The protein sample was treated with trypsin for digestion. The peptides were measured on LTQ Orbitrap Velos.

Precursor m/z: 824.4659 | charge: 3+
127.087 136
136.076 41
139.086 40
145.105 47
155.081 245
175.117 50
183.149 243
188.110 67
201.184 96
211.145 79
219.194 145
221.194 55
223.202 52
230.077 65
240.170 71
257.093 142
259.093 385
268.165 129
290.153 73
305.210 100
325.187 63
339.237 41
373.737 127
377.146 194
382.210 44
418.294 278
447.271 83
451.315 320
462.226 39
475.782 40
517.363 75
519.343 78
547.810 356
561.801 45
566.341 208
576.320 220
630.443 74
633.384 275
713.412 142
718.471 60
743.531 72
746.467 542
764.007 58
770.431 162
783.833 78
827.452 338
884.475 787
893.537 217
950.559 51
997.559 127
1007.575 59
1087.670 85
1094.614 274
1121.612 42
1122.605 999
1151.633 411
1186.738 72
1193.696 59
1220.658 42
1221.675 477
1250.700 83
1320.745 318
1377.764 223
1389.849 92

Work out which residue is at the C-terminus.
Lysine [K].

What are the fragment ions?
GP-CO internal at 127.09, GP internal at 155.08, PL-CO internal at 183.15, PL internal at 211.15, GGD internal at 230.08, GPL internal at 268.17, intact tag at 305.21, GPLG internal at 325.19, FGGD internal at 377.15, PLGGG internal at 382.21, b1 at 418.29, y1 at 451.32, b2 at 519.34, y8++ at 547.81, y2 at 566.34, y9++ at 576.32, b3 at 633.38, y3 at 713.41, a4 at 718.47, b4 at 746.47, y4 at 770.43, y5 at 827.45, y6 at 884.48, b5 at 893.54, b6 at 950.56, y7 at 997.56, b7 at 1007.58, y8 at 1094.61, b8 at 1122.61, y9 at 1151.63, b9 at 1221.68, y10 at 1250.70, b10 at 1320.75, b11 at 1377.76

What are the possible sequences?
[iTRAQ8plex]-LTNIFGGDVVGPLGGGFDK[iTRAQ8plex] - very strong

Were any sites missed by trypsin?
None.

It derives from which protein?
Phosphoribulokinase (Prk, B5Y5F0), residues 66 to 84.